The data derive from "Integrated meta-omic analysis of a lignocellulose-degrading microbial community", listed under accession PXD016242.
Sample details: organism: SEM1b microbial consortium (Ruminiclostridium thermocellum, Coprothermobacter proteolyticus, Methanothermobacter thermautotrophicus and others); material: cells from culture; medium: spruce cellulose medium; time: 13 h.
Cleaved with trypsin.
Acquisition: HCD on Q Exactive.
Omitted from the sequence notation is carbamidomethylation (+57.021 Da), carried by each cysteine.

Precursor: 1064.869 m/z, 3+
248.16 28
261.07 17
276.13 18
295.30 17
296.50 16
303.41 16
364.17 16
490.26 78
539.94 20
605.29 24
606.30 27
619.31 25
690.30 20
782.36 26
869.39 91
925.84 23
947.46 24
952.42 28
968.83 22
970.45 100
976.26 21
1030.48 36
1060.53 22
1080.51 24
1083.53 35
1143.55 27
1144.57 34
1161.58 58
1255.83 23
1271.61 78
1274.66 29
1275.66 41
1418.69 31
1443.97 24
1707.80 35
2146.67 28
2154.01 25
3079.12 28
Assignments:
* 248.16 = y2 +TK
* 619.31 = y5 +ENQ
* 782.36 = y6 +Y
* 869.39 = y7 +S
* 970.45 = y8 +T
* 1083.53 = y9 +I
* 1271.61 = y11 +ST
* 1418.69 = y12 +F
* 490.26 = b4
* 605.29 = b5 +D
* 1161.58 = b10
* 1274.66 = b11 +I
* 1030.48 = b9-H2O
* 1143.55 = b10-H2O
* 1144.57 = b10-NH3
* 276.13 = int(FQ)
* 1275.66 = b11 iso1
Best match: ITFQDIQDSLILVSNSFSTITSYENQTK
Certainty: high, 90%
Formula: C141H222N34O50
Share of listed intensity explained: 61%
Protein: DNA topoisomerase (ATP-hydrolyzing) (Cthe_0305, A3DC64)
Organism: Acetivibrio thermocellus
Measured neutral mass: 3191.585 Da